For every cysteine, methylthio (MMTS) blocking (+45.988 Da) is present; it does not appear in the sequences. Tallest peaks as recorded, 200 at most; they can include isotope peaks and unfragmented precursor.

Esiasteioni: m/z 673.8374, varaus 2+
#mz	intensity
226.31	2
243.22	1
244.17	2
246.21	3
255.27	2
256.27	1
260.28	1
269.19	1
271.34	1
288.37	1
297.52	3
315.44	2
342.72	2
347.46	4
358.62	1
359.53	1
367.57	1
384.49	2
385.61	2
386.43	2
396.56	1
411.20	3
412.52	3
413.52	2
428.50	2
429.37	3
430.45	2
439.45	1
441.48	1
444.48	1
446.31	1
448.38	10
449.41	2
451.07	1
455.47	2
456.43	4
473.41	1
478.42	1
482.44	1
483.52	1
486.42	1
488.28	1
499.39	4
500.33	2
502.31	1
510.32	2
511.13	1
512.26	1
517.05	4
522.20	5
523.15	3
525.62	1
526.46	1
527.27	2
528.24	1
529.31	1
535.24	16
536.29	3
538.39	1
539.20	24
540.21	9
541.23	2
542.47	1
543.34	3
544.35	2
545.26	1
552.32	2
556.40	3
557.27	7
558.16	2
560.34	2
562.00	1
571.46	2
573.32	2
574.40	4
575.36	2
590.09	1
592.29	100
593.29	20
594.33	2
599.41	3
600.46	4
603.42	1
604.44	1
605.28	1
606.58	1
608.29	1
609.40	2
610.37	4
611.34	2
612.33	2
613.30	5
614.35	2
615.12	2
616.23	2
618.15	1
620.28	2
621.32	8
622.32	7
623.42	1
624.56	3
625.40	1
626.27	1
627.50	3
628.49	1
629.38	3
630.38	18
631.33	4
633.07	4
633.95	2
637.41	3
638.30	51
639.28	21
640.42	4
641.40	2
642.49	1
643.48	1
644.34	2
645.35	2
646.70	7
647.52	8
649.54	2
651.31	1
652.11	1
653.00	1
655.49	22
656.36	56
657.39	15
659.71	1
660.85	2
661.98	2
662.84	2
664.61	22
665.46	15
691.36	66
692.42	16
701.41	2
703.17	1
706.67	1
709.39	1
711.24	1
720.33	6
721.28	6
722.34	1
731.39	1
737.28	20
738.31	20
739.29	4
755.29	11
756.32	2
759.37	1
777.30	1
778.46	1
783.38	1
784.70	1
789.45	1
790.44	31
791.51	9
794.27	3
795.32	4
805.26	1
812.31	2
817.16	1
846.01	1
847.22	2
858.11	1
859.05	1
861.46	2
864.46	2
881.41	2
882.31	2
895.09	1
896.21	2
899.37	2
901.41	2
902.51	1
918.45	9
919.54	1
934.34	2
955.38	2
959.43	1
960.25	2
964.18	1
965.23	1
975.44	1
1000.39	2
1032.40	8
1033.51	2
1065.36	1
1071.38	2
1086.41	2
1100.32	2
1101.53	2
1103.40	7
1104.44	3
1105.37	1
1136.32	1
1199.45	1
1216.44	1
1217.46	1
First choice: ENANQVVGSTTAR - 99%
Mass error: +1.2 ppm | Precursor neutral mass: 1345.660 Da | Order not fixed by the main ion series: E1-N4, A12-R13
Explained peaks:
- 592.29: y6
- 691.36: y7
- 656.36: b6
- 638.30: b6-H2O
- 790.44: y8
- 539.20: b5-H2O
- 664.61: parent-H2O^2
- 593.29: y6+i
- 738.31: b7-NH3
- 737.28: b7-H2O
- 535.24: y5
- 692.42: y7+i
- 657.39: b6+i
- 755.29: b7
- 448.38: y4
- 791.51: y8+i
- 918.45: y9
- 557.27: b5
- 739.29: b7-NH3+i
- 795.32: b8-NH3
- 411.20: b4-H2O
- 536.29: y5+i
- 246.21: y2
- 756.32: b7+i
- 899.37: b9
- 449.41: y4+i
- 812.31: b8
- 558.16: b5+i
- 919.54: y9+i

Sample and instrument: The sample comes from Bemisia tabaci. Whole-body proteomes of nine laboratory-reared whitefly populations from two cryptic species (MEAM1 and MED) differing in their ability to transmit Tomato yellow leaf curl virus were compared. The aim was to find insect and bacterial symbiont proteins associated with efficient virus transmission, with three biological and three technical replicates per population. Experimental condition: material: whole adult insects; medium: cotton seedlings. enzyme=trypsin. Note that the instrument was LTQ Orbitrap Velos. Low-resolution MS/MS; allow 0.5 m/z on fragment masses.